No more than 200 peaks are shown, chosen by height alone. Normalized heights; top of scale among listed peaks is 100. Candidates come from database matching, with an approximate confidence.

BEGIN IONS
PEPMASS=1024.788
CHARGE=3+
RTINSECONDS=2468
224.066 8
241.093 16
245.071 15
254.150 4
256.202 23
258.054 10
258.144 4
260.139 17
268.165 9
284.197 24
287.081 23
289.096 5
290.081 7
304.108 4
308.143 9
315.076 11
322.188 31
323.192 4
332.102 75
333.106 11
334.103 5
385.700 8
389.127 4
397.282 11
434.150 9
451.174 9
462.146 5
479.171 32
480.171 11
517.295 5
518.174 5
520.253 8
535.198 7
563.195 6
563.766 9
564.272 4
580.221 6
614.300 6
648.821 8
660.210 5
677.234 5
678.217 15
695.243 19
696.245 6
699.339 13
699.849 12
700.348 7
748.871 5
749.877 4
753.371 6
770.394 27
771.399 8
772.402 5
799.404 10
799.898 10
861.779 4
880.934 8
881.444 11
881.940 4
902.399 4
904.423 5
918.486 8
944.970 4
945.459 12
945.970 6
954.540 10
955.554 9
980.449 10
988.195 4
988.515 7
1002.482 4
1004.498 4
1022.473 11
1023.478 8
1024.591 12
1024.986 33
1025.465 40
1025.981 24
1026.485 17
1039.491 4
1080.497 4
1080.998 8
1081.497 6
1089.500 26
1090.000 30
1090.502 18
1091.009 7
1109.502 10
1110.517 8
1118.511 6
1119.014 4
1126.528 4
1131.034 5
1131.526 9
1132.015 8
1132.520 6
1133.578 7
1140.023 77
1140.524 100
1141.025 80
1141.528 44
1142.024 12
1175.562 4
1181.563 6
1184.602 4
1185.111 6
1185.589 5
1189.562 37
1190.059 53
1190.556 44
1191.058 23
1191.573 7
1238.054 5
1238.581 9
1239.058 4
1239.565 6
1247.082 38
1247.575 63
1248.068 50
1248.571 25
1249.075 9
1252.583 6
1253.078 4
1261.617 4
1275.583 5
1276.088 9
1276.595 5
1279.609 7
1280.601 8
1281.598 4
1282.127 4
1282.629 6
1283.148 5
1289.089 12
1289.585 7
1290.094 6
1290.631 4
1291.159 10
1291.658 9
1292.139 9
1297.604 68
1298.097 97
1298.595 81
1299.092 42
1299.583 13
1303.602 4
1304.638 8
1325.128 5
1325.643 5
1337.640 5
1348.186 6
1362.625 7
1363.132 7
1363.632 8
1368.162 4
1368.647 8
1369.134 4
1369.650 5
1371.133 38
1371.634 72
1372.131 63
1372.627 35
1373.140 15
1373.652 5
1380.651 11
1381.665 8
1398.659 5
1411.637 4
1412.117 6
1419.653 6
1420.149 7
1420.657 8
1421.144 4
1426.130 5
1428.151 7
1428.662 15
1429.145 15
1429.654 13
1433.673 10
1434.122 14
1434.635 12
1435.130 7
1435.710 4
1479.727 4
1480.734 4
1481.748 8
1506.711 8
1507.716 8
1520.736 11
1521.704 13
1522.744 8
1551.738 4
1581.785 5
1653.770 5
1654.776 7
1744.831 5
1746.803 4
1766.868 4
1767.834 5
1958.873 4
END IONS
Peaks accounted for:
ion	m/z
y19^2+i	1140.524
y22^2+i	1298.097
y22^2+2i	1298.595
y19^2+2i	1141.025
y19^2	1140.023
b2	332.102
y23^2+i	1371.634
y22^2	1297.604
y23^2+2i	1372.131
y21^2+i	1247.575
y20^2+i	1190.059
y21^2+2i	1248.068
y19^2+3i	1141.528
y20^2+2i	1190.556
y22^2+3i	1299.092
y21^2	1247.082
y23^2	1371.133
y20^2	1189.562
y23^2+3i	1372.627
b3	479.171
y2	322.188
y18^2+i	1090.000
y5	770.394
y18^2	1089.500
y21^2+3i	1248.571
y20^2+3i	1191.058
b5	695.243
y18^2+2i	1090.502
b5-17	678.217
y24^2+i	1428.662
y12^2	699.339
y22-17^2	1289.089
b2+i	333.106
y12-17	1380.651
y8-17	1022.473
b3+i	480.171
b2-17	315.076
y9-17	1109.502
y14^2	799.404
y14^2+i	799.898
y19-17^2	1131.526
y9^2	563.766
a3	451.174
y15^2	880.934
y5+i	771.399
y18-17^2	1080.998
y5^2	385.700
y11-17+i	1280.601
y12-17+i	1381.665
y8^2	520.253
y24-17^2+2i	1420.657
y23-17^2+2i	1363.632
y11^2	648.821
y8-17+i	1023.478
internal EC[Carbamidomethyl]	290.081
y24-17^2+i	1420.149
y18^2+3i	1091.009
y23-17^2+i	1363.132
y23-17^2	1362.625
y24^2	1428.151
y11-17	1279.609
y22-17^2+i	1289.585
y5-17	753.371
b4-17	563.195
y24-17^2	1419.653
y4	614.300
y22-17^2+2i	1290.094
b4	580.221
b5+i	696.245
y18-17^2+i	1081.497
y19-18^2	1131.034
y5+2i	772.402
y13^2	748.871
b3-17	462.146
internal C[Carbamidomethyl]Q	289.096
y21-18^2	1238.054
b5-18	677.234
internal VTG	258.144
y9^2+i	564.272
y13-17	1479.727
y16^2	944.970
y18-18^2	1080.497
a2	304.108
y13-17+i	1480.734
y11-17+2i	1281.598
y2+i	323.192
y9	1126.528
y8	1039.491
Best candidate: [Carbamidomethyl]-C[Carbamidomethyl]NFTDVTEC[Carbamidomethyl]QYTVTGLSPGDRYEFR
Certainty: 80%
Neutral mass: 3071.342 Da

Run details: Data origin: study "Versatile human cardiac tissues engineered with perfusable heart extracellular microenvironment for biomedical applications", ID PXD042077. The sample originates from Sus scrofa domesticus. Sample details: material: decellularized heart extracellular matrix hydrogel. The digest was prepared with trypsin. The mass spectrometer used was Q Exactive HF, with HCD as the fragmentation method.